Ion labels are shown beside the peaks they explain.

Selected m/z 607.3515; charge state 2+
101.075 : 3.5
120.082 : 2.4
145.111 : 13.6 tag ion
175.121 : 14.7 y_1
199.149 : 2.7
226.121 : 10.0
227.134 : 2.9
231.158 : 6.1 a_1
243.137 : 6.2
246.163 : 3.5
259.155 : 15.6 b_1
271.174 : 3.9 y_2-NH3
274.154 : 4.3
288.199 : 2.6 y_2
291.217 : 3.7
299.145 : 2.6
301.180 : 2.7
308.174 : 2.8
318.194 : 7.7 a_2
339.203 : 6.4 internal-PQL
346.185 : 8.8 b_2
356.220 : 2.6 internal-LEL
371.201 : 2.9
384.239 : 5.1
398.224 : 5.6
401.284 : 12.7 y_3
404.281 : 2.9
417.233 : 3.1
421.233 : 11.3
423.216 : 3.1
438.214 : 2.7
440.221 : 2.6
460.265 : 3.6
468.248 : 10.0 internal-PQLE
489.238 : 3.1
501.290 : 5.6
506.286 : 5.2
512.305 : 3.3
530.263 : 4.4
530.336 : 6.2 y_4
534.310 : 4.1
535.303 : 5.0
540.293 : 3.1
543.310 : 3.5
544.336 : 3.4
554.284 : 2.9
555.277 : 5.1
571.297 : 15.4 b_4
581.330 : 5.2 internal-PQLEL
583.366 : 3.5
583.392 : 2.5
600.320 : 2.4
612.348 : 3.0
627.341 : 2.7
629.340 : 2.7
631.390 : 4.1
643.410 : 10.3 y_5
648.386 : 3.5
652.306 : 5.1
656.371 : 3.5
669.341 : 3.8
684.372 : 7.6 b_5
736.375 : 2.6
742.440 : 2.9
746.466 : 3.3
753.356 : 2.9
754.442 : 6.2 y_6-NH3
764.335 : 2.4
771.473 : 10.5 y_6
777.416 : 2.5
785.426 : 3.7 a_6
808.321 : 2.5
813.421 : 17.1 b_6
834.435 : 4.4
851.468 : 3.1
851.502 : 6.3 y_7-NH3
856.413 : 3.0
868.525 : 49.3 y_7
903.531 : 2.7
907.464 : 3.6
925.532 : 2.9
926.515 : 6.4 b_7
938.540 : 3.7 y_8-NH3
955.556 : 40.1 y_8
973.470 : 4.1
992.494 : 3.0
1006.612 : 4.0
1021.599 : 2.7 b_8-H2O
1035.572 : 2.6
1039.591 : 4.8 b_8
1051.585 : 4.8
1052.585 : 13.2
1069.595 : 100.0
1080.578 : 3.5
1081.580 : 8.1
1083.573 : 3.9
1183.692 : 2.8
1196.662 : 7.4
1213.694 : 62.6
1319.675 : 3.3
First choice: (itraq4)-NSPQLELLR
Estimated confidence: confident
Calculated monoisotopic mass: 1212.6948 Da
Precursor mass error: -5.2 ppm
Order taken from the database: none

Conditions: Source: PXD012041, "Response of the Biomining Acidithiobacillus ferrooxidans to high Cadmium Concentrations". Species of origin: Acidithiobacillus ferrooxidans ATCC 53993. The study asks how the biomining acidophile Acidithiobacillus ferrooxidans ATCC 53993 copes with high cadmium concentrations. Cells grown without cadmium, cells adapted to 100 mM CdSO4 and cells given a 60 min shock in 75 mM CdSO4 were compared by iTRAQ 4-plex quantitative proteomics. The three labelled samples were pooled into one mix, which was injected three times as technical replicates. Conditions of this sample: strain: ATCC 53993; material: cells; itraq mix: control (114), adapted to 100 mM CdSO4 (115), 60 min shock in 75 mM CdSO4 (116). The enzyme used for digestion was trypsin. Acquired on TripleTOF 5600.